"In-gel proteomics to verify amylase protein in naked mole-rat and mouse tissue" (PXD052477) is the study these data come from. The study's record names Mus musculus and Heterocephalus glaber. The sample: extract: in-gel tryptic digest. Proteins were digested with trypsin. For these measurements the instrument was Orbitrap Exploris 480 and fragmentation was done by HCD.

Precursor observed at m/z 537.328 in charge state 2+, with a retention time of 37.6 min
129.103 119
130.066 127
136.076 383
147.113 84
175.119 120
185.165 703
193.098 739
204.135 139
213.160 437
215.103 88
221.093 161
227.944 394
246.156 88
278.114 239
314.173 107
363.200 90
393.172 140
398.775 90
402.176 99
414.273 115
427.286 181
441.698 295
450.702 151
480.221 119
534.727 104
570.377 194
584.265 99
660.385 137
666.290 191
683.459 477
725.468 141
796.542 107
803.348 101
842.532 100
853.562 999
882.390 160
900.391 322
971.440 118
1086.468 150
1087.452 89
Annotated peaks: 129.103 -> y1-H2O+, 136.076 -> immonium Y, 147.113 -> y1+, 193.098 -> a2+, 204.135 -> y2+, 221.093 -> b2+, 278.114 -> b3+, 398.775 -> y7++, 414.273 -> y4+, 427.286 -> y8++, 570.377 -> y5+, 660.385 -> b6+, 683.459 -> y6+, 796.542 -> y7+, 853.562 -> y8+
First choice: GYGLLRPLGK (0.99)
Modified residues: none | Chemical formula: C50H84N14O12 | Theoretical neutral mass: 1072.6393 Da | Explained intensity: 48% | Backbone bonds with an ion: 7 of 9 | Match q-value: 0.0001 | Neutral mass: 1072.641 Da